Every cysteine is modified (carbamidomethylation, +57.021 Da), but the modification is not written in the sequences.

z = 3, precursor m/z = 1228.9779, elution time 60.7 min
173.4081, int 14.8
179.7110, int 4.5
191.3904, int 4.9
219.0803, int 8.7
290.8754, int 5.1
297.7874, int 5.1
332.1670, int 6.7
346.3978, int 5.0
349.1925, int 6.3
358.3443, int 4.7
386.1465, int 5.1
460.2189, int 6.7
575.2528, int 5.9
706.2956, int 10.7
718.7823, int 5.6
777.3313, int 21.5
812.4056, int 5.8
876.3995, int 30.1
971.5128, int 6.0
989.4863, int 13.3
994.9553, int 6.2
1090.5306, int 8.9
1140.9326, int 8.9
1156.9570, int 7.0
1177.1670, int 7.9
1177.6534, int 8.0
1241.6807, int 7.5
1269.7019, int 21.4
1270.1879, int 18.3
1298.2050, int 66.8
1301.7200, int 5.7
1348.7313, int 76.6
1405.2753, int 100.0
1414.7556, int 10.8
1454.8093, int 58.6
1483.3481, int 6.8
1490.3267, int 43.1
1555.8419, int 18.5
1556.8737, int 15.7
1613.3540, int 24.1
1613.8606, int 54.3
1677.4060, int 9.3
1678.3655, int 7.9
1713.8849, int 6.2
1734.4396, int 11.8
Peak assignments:
| m/z | ion |
|---|---|
| 1414.76 | y13 |
| 1177.17 | y22++ |
| 1269.70 | y24++ |
| 1298.21 | y25++ |
| 1348.73 | y26++ |
| 1405.28 | y27++ |
| 1454.81 | y28++ |
| 1490.33 | y29++ |
| 1555.84 | y30++ |
| 1613.35 | y31++ |
| 1677.41 | y32++ |
| 219.08 | b2 |
| 332.17 | b3 |
| 460.22 | b4 |
| 575.25 | b5 |
| 706.30 | b6 |
| 777.33 | b7 |
| 876.40 | b8 |
| 989.49 | b9 |
| 1090.53 | b10 |
| 812.41 | b8-CH4SO |
| 1613.86 | y31++ 13C |
Interpretation: AM[+15.9949]LQDMAVLTGGQVIAEEVGLKLENATLDLLGEAR
Probability correct: 90%
Alternative assignments: none
Theoretical neutral mass: 3683.9114 Da
Error: +0.1 ppm
Share of listed intensity explained: 77%
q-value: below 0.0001
From protein: Chaperonin GroEL (groEL2, A0A0D8FX83)
Location: 285-319
Observed mass: 3683.912 Da
Order taken from the database: A1-M2, G12-Q13, V14-K22, L23-R35

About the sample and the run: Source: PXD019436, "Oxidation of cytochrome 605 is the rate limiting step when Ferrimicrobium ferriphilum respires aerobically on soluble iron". Organism: Ferrimicrobium acidiphilum DSM 19497. Sample details: strain: DSM 19497; material: cells. Protease for the digest: trypsin. MS instrument: Orbitrap Fusion | fragmentation: HCD.